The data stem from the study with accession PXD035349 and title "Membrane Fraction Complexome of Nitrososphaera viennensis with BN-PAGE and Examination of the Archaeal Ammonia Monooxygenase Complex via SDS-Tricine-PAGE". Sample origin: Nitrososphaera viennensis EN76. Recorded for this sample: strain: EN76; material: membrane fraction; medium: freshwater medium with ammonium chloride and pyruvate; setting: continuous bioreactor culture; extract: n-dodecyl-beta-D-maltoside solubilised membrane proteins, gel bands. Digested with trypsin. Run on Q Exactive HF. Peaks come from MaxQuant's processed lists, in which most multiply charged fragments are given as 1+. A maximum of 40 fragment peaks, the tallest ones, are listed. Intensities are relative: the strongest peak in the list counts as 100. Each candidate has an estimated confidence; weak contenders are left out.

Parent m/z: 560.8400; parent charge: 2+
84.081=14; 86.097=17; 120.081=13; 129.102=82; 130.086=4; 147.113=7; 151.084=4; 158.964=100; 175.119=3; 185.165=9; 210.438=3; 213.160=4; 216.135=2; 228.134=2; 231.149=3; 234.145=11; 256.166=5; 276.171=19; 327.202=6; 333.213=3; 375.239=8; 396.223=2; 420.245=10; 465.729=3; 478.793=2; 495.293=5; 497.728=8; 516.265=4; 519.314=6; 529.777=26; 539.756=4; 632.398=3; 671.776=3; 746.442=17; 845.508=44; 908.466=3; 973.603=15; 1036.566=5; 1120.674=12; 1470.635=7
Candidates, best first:
- FKVNLVSVSK	secure, 99%
Modified residues: none
Mass error: +0.2 ppm
Intensity explained: 59%
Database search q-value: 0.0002
Organism: Nitrososphaera viennensis
Fragment matches:
mz,ion
84.081,Imm-K-17
86.097,Imm-L/I
120.081,Imm-F
129.102,y(1)-18
130.086,y(1)-17
147.113,y(1)
216.135,y(2)-18
234.145,y(2)
276.171,b(2)
327.202,internal-VNL
333.213,y(3)
375.239,b(3)
420.245,y(4)
478.793,y(9)-17^2
519.314,y(5)
632.398,y(6)
746.442,y(7)
845.508,y(8)
973.603,y(9)
1120.674,prec